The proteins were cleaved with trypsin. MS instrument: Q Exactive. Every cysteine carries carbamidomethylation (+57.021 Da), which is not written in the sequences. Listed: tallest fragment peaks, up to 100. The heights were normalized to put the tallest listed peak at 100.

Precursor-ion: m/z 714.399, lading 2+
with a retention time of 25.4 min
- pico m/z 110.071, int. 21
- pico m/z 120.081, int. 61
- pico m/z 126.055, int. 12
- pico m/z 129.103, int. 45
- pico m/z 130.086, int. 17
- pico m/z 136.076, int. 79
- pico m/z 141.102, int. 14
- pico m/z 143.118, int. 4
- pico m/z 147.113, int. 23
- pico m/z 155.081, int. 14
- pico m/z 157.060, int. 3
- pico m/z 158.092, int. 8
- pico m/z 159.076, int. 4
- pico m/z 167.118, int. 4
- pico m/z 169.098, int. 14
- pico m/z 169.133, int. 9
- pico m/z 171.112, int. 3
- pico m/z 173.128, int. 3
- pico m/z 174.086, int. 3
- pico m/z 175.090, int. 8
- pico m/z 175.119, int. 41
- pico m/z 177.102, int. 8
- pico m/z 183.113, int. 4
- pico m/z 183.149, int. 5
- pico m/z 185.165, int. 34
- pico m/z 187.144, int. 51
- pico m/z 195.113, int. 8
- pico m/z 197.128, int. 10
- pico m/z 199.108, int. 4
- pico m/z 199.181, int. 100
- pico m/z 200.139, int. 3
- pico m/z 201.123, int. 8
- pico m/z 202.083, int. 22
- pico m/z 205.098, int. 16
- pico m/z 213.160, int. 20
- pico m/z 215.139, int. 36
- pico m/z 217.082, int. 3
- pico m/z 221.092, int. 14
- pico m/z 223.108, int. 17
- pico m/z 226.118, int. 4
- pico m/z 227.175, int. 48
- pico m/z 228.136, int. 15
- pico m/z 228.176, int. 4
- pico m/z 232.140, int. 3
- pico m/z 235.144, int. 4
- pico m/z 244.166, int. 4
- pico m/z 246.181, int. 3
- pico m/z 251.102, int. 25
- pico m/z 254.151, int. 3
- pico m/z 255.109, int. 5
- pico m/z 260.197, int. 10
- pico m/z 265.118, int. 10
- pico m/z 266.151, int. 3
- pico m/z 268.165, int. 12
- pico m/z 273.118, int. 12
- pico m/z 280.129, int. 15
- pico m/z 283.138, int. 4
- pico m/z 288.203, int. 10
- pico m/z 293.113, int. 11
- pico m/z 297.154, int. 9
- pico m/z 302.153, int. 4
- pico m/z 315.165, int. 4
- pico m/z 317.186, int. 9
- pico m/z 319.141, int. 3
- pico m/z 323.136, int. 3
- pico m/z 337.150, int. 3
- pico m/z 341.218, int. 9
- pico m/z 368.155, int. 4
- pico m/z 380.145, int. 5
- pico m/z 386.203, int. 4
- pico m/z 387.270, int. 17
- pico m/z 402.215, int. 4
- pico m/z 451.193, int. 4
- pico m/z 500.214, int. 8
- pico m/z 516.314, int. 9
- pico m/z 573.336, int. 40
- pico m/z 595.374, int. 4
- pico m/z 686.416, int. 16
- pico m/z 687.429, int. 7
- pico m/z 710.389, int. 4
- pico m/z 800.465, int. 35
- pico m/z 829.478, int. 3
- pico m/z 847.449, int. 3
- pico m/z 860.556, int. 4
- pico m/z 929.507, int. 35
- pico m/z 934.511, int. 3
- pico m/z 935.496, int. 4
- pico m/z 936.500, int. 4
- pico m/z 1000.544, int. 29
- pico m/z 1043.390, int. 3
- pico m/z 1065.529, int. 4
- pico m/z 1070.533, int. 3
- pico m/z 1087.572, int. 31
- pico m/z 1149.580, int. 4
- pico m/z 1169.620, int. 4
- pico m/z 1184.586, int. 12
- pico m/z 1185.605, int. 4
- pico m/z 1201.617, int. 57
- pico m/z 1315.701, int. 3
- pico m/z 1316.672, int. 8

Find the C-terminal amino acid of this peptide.
Arginine, i.e. R.

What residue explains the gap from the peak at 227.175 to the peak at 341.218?
The separation is 114.043, consistent with asparagine (N) at residue mass 114.043.

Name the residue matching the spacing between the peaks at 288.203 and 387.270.
Gap of 99.067 observed, consistent with residue mass 99.068 for valine (V).

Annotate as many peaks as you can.
- 175.12: y1
- 288.20: y2
- 387.27: y3
- 516.31: y4
- 573.34: y5
- 686.42: y6
- 800.47: y7
- 929.51: y8
- 1087.57: y10
- 1201.62: y11
- 227.18: b2
- 341.22: b3
- 158.09: y1-NH3
- 1184.59: y11-NH3
- 199.18: a2
- 255.11: internal-NTG-H2O
- 273.12: internal-NTG
- 386.20: internal-LNTG
- 228.18: b2 isotope

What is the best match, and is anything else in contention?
{"ILNTGENLGEVLR": "99%"}

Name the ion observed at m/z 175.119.
Peak at m/z 175.119, assigned y1: the last residue (R), charge 1+.